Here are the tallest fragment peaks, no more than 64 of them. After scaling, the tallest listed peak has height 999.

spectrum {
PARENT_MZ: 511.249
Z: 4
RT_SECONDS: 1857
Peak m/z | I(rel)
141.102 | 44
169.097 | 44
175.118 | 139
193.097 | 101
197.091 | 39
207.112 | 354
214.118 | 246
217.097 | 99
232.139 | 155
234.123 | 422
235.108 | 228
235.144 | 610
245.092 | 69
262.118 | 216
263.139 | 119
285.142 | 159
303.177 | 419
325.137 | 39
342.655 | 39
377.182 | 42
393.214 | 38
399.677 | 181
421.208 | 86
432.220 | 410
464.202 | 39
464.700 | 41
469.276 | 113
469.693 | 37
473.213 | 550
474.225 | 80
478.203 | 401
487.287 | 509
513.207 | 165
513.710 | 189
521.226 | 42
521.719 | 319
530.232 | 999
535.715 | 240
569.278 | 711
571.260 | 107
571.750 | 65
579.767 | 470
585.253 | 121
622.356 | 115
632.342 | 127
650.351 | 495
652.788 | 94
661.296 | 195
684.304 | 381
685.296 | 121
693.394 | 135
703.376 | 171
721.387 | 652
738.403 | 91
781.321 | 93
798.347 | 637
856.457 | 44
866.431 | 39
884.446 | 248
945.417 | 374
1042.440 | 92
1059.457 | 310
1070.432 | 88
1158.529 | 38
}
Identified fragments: 175.118 [y1 +R]; 232.139 [y2 +G]; 303.177 [y3 +A]; 432.220 [y4 +E]; 569.278 [y5 +H]; 285.142 [y5++]; 684.304 [y6 +D]; 342.655 [y6++]; 798.347 [y7 +N]; 399.677 [y7++]; 945.417 [y8 +F]; 473.213 [y8++]; 1059.457 [y9 +N]; 530.232 [y9++]; 1158.529 [y10 +V]; 579.767 [y10++]; 661.296 [y11++ +Y]; 487.287 [b5]; 650.351 [b6 +Y]; 721.387 [b7 +A]; 884.446 [b8 +Y]; 781.321 [y7-NH3]; 464.202 [y8-H2O++]; 464.700 [y8-NH3++]; 1042.440 [y9-NH3]; 521.226 [y9-H2O++]; 521.719 [y9-NH3++]; 571.260 [y10-NH3++]; 652.788 [y11-NH3++]; 469.276 [b5-H2O]; 235.144 [b5-H2O++]; 632.342 [b6-H2O]; 703.376 [b7-H2O]; 866.431 [b8-H2O]; 622.356 [a6]; 693.394 [a7]; 856.457 [a8]; 207.112 [int(YA-CO)]; 214.118 [int(VN)]; 234.123 [int(NF-CO)]; 235.108 [int(YA)]; 262.118 [int(NF)]; 263.139 [int(YV)]; 377.182 [int(YVN)]; 421.208 [int(SLGY)]
Putative peptide: KTSLGYAYVNFNDHEAGR - confident
Modified residues: none | Molecular formula: C90H132N26O29 | Share of listed intensity explained: 85% | Bonds covered: 13 of 17 | Protein: Polyadenylate-binding protein, cytoplasmic and nuclear (PAB1, P04147) | Location: 76-93 | Taxon: Saccharomyces cerevisiae | Cleavage: one end was not made by the enzyme | Residues whose order the peaks leave open: K1-G5

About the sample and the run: Sample source (organism): Saccharomyces cerevisiae. The study tests whether N-terminal acetyltransferases NatA, NatB and NatC bind translating ribosomes that make specific sets of proteins, especially mitochondrial precursors for NatC. Protein A-tagged catalytic subunits (Ard1p, Nat3p, Mak3p) were immunoprecipitated by selective translating ribosome affinity purification, with an untagged strain as control. Co-purified proteins were identified by label-free LC-MS/MS in two independent experiments. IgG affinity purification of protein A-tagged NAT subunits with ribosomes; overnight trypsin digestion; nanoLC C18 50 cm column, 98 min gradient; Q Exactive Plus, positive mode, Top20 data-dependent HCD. Conditions of this sample: strain: BY4741; material: cells; genotype: ARD1-protein A tagged; treatment: bait Ard1p (NatA); extract: IgG affinity purification of translating ribosomes (sel-TRAP). Proteins were proteolysed with trypsin. Fragmented by HCD.